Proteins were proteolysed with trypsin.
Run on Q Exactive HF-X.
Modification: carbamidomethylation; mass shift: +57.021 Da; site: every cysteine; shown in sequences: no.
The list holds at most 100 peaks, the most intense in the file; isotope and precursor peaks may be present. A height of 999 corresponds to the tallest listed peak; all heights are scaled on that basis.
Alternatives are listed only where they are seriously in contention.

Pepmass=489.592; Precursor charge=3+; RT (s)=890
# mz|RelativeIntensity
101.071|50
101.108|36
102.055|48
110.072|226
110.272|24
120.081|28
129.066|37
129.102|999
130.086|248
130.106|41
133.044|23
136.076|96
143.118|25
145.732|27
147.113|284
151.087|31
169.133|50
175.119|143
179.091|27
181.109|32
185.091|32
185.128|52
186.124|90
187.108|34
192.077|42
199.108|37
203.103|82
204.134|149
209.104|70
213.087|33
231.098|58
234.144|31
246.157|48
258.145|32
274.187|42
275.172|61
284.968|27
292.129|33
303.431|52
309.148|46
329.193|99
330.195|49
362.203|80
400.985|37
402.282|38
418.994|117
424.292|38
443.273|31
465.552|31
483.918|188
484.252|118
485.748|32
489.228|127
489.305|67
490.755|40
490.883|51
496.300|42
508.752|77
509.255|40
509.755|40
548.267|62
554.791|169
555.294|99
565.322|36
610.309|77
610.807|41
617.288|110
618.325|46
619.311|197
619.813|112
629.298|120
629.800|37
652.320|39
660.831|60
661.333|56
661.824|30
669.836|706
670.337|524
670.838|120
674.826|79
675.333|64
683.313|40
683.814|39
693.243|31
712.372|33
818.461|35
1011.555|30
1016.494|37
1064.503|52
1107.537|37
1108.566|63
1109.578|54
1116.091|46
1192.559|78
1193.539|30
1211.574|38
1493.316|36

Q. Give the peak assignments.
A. [(147.113, "y1"), (204.134, "y2"), (275.172, "y3"), (362.203, "y4"), (548.267, "y6"), (1108.566, "y10"), (554.791, "y10 2+"), (619.311, "y11 2+"), (669.836, "y12 2+"), (660.831, "b12 2+"), (129.102, "y1-H2O"), (130.086, "y1-NH3"), (186.124, "y2-H2O"), (187.108, "y2-NH3"), (258.145, "y3-NH3"), (610.309, "y11-H2O 2+"), (652.320, "b12-NH3 2+"), (101.108, "a1"), (483.918, "parent-NH3 3+"), (101.071, "imm(Q)"), (102.055, "imm(E)"), (136.076, "imm(Y)"), (130.106, "y1-H2O M+1"), (484.252, "parent-NH3 3+ M+1"), (555.294, "y10 2+ M+1"), (610.807, "y11-H2O 2+ M+1"), (619.813, "y11 2+ M+1"), (661.333, "b12 2+ M+1"), (670.337, "y12 2+ M+1"), (670.838, "y12 2+ M+2"), (1109.578, "y10 M+1")]

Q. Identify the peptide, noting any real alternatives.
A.
* KTEYQLRGESAGK (0.99)

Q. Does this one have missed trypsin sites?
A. Count: 2. Location: after K1 and R7.

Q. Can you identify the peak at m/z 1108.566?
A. m/z 1108.566 represents y10, namely the last 10 residues (YQLRGESAGK), charge 1+.

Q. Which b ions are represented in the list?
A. b12.